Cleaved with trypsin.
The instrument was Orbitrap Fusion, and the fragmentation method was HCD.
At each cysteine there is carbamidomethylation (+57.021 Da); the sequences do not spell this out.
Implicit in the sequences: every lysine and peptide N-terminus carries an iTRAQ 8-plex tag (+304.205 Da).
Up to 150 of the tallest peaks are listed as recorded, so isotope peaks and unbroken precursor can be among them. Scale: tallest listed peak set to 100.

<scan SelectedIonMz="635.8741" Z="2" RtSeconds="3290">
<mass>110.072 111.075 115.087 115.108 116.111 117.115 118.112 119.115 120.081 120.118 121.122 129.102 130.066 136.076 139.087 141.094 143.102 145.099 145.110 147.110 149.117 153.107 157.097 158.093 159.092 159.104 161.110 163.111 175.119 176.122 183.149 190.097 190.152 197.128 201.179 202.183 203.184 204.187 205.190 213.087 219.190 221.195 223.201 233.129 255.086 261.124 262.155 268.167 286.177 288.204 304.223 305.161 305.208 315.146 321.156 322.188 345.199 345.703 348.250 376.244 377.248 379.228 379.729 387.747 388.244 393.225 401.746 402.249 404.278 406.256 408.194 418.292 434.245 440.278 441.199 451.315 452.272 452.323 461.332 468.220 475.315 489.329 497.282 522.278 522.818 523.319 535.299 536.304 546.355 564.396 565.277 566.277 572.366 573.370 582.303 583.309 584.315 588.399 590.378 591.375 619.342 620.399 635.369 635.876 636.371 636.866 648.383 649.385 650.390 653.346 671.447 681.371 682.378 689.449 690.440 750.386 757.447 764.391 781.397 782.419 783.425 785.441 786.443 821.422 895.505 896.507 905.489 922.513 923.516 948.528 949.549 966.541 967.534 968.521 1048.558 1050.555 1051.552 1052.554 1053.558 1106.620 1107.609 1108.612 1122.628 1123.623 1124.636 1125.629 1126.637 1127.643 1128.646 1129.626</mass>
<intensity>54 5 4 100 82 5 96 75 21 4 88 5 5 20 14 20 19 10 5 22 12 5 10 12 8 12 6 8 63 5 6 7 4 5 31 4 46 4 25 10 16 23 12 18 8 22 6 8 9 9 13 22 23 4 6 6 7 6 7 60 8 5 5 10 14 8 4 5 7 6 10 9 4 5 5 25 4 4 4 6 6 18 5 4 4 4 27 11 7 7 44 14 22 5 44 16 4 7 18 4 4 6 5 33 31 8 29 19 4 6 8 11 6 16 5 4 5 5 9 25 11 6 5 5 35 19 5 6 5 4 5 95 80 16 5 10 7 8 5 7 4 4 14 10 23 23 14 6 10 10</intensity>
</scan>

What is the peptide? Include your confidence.
ALTVPYFR - 0.99

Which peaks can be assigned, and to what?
{"115.108": "reporter", "116.111": "reporter", "117.115": "reporter", "118.112": "reporter", "119.115": "reporter", "120.118": "reporter", "121.122": "reporter", "136.076": "immonium Y", "158.093": "y1-NH3", "175.119": "y1", "176.122": "y1 M+1", "305.161": "y2-NH3", "322.188": "y2", "348.250": "a1", "376.244": "b1", "377.248": "b1 M+1", "408.194": "int PYF", "461.332": "a2", "468.220": "y3-NH3", "489.329": "b2", "565.277": "y4-NH3", "566.277": "y4-NH3 M+1", "572.366": "b3-H2O", "573.370": "b3-H2O M+1", "582.303": "y4", "583.309": "y4 M+1", "584.315": "y4 M+2", "590.378": "b3", "635.876": "precursor²⁺", "671.447": "b4-H2O", "681.371": "y5", "682.378": "y5 M+1", "689.449": "b4", "782.419": "y6", "783.425": "y6 M+1", "895.505": "y7", "896.507": "y7 M+1", "949.549": "b6"}

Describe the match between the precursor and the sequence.
A theoretical m/z of 635.8767 puts the error at -4.1 ppm.

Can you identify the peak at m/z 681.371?
At m/z 681.371 the ion is y5, which denotes the last 5 residues (VPYFR), charge 1+.

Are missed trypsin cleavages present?
None present.